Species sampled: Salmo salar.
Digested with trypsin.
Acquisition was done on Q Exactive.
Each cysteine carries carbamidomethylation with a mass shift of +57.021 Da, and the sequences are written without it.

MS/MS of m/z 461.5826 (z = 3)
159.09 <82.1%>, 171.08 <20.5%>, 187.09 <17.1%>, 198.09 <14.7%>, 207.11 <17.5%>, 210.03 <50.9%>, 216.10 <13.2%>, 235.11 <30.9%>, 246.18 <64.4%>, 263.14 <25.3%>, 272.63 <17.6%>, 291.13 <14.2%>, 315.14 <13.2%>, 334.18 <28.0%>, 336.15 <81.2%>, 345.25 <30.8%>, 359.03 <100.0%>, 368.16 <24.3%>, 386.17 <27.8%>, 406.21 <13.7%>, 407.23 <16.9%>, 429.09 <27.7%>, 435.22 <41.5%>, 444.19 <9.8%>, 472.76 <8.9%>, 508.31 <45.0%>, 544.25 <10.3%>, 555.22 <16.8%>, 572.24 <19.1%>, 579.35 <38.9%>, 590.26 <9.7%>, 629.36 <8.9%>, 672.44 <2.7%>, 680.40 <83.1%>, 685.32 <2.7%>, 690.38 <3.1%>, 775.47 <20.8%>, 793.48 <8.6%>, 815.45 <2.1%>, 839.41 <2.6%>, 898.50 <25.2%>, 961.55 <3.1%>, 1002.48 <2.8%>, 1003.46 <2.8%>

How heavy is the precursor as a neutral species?
Neutral mass = 3 × (m/z − 1.00728) = 1381.726 Da.

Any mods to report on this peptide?
No, there is none to report.

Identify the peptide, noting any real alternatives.
QSSTWLTAYVVK, probability 99%

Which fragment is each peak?
W immonium (159.09), b2-H2O (198.09), internal AY-CO (207.11), b2 (216.10), internal AY (235.11), y2 (246.18), internal YV (263.14), internal AYV (334.18), internal TAY (336.15), y3 (345.25), b4-H2O (386.17), internal TAYV (435.22), y4 (508.31), b5-H2O (572.24), y5 (579.35), b5 (590.26), y6 (680.40), y7-H2O (775.47), y7 (793.48), y8-H2O (961.55)

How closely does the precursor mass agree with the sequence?
Theory gives m/z 461.5820; the error is then +1.3 ppm.

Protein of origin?
Complement C3 (LOC106595495, A0A1S3QRL5), residues 1075 to 1086 (not unique: other genes encoding it, 3).

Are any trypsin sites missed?
None present.

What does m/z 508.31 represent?
The signal at m/z 508.31 is annotated y4: the last 4 residues (YVVK), charge 1+.